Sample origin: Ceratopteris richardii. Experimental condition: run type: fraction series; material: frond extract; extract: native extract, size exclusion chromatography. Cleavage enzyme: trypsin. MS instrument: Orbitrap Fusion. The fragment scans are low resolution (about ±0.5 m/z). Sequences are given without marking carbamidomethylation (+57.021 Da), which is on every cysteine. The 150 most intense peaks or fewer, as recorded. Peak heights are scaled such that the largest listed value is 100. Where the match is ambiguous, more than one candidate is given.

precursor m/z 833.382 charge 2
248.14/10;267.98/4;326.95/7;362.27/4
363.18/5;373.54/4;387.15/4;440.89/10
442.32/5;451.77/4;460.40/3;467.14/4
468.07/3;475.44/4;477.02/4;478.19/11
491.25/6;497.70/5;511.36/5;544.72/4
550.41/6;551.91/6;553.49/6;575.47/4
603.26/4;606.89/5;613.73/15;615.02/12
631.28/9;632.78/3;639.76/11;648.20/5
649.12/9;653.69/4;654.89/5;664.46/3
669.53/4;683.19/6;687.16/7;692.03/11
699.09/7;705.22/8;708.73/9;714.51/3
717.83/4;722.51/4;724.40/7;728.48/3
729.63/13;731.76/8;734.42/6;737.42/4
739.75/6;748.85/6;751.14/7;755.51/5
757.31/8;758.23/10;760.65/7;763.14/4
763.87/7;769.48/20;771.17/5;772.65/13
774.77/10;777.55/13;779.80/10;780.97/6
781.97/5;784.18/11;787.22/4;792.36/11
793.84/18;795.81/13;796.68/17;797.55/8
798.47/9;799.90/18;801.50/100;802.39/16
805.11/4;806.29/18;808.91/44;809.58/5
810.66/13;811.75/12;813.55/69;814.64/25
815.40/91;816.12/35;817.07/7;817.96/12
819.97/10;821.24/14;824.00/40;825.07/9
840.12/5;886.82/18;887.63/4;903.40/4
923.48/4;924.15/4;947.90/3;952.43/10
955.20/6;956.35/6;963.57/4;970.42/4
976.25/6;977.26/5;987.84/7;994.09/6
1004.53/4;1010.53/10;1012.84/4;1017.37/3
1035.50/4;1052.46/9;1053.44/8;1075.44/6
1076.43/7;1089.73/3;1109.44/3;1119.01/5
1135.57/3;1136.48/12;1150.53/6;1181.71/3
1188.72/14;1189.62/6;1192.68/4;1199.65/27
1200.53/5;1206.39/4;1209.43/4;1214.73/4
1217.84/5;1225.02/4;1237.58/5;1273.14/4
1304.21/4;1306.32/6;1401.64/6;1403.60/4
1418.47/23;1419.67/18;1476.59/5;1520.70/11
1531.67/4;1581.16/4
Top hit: SNQHM(ox)YAQVIDDTK
Estimated confidence: confident, 99%
Share of listed intensity explained: 19%
Cleavages seen: 7 of 13
From protein: Large ribosomal subunit protein uL18c (KP509_13G022200, A0A8T2TE13)
Taxon: Ceratopteris richardii
Peak assignments: y2 (248.14), y3 (363.18), y4-H2O (460.40), y4 (478.19), b6 (777.55), y7-NH3 (801.50), y7-NH3 13C (802.39), precursor-H2O++ (824.00), y9 (1052.46), b9 (1075.44), y10-H2O (1181.71), b10 (1188.72), b10 13C (1189.62), y10 (1199.65), y10 13C (1200.53), b12-NH3 (1401.64)